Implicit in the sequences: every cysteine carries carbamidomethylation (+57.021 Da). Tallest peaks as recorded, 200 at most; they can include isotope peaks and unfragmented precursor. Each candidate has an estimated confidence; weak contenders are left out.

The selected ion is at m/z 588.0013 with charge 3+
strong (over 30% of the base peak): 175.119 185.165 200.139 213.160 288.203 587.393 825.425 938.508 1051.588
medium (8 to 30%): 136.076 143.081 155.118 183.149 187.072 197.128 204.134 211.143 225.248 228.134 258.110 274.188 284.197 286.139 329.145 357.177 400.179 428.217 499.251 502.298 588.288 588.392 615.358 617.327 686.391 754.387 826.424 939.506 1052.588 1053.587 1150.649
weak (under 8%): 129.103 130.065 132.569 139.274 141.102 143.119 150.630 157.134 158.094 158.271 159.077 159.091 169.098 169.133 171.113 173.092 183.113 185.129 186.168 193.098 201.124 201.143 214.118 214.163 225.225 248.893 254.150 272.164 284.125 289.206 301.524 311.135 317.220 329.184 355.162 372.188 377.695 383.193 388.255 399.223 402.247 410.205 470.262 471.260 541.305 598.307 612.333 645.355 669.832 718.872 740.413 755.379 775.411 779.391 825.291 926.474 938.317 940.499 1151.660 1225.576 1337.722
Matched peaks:
  143.081 int(AA)
  143.119 int(AV-CO)
  157.134 int(IA-CO)
  158.094 y1-NH3+
  159.077 int(AD-CO)
  171.113 int(AV)
  175.119 y1+
  185.129 int(IA)
  185.165 a2+
  186.168 a2+ isotope
  187.072 int(AD)
  213.160 b2+
  214.118 int(AAA)
  214.163 b2+ isotope
  258.110 int(AAD)
  274.188 y2+
  284.197 b3+
  286.139 int(DAV)
  329.145 int(AAAD)
  357.177 int(ADAV)
  377.695 y6++
  399.223 int(DAVI)
  502.298 y4+
  541.305 b6+
  612.333 b7+
  617.327 y5+
  754.387 y6+
  775.411 y15++
  825.425 y7+
  826.424 y7+ isotope
  938.508 y8+
  939.506 y8+ isotope
  1051.588 y9+
  1052.588 y9+ isotope
  1053.587 y9+ 2nd isotope
  1150.649 y10+
  1151.660 y10+ isotope
Proposed peptides:
#1 VIAAADAVILAHDVEVR [firm]
Modified residues: none | Chemical formula: C78H132N22O24 | Intensity explained: 54% | Backbone bonds with an ion: 12 of 16 | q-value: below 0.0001 | Source protein: Fructose-specific PTS transporter subunit EIIC (OGH68_01945, A0ABY6I069) | Residues: 227-243 | Taxon: Streptomyces peucetius | Measured neutral mass: 1760.982 Da

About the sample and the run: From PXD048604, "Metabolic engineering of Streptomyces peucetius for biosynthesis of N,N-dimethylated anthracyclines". This one is from Streptomyces peucetius subsp. caesius. Peptides were generated by digestion with trypsin. Fragmentation: HCD; instrument: Q Exactive HF.